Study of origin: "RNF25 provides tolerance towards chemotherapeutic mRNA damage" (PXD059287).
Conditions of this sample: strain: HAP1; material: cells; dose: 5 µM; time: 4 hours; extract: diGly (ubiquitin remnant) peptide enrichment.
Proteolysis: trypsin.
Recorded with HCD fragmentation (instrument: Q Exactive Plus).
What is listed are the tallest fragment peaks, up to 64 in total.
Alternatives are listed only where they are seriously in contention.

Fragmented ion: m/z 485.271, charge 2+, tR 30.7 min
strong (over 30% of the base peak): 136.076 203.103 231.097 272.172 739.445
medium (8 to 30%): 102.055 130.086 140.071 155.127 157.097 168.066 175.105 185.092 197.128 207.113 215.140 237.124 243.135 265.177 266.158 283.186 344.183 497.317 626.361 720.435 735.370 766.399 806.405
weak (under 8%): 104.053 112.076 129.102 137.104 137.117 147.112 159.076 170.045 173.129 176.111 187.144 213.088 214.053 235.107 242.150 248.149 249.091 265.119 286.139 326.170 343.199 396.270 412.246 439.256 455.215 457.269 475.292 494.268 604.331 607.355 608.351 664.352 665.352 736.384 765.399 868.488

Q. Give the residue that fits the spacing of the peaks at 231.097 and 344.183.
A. Peak-to-peak difference 113.086; matches leucine or isoleucine (L/I), residue mass 113.084.

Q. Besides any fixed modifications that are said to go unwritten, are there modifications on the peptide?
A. Yes, a heavy SILAC label on K8.

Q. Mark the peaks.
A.
  203.10 a2
  739.45 y6
  231.10 b2
  626.36 y5
  497.32 y4
  283.19 y2
  344.18 b3
  266.16 y2-NH3
  102.06 E immonium
  265.18 y2-H2O
  155.13 y1
  326.17 b3-H2O
  608.35 y5-H2O
  396.27 y3
  868.49 y7
  137.12 y1-H2O
  213.09 b2-H2O
  343.20 TLQ internal
  455.22 b4-H2O
  457.27 LETL internal

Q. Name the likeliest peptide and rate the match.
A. TELETLQK(+8.01)
Estimated confidence: near certain
Lower-ranked matches: -

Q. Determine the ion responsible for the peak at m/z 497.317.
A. What appears at m/z 497.317 is y4, namely the last 4 residues (TLQK), charge 1+.